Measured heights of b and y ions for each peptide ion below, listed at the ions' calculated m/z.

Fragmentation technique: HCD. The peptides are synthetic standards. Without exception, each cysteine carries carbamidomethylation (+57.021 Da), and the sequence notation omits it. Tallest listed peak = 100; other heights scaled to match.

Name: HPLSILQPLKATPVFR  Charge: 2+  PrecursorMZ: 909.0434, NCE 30
175.119	34	y1
235.119	70	b2
322.187	5	y2
348.203	11	b3
518.309	12	y4
548.319	7	b5
619.356	7	y5
661.403	11	b6
690.393	11	y6
789.462	15	b7
791.988	32	y14++
840.514	100	y15++
1028.625	73	y9
1156.684	24	y10
1269.768	22	y11
1382.852	8	y12
1469.884	32	y13
1582.968	24	y14

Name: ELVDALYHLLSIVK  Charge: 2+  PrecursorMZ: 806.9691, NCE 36
147.113	56	y1
243.134	100	b2
246.181	41	y2
342.202	4	b3
405.266	10	y7++
446.297	31	y4
457.229	11	b4
528.266	16	b5
559.381	33	y5
578.858	4	y10++
636.372	3	y11++
641.350	14	b6
672.465	28	y6
685.906	4	y12++
804.414	4	b7
809.524	48	y7
941.473	22	b8
972.588	48	y8
1054.557	17	b9
1085.672	17	y9
1156.709	14	y10
1167.641	5	b10
1254.673	11	b11
1271.736	28	y11
1370.804	9	y12

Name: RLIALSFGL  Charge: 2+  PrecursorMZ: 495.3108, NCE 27
132.102	39	y1
189.123	88	y2
327.719	6	b6++
336.192	20	y3
383.277	8	b3
423.224	8	y4
429.763	4	b8++
454.314	13	b4
536.308	2	y5
567.398	50	b5
607.345	2	y6
654.430	100	b6
801.498	97	b7
858.520	87	b8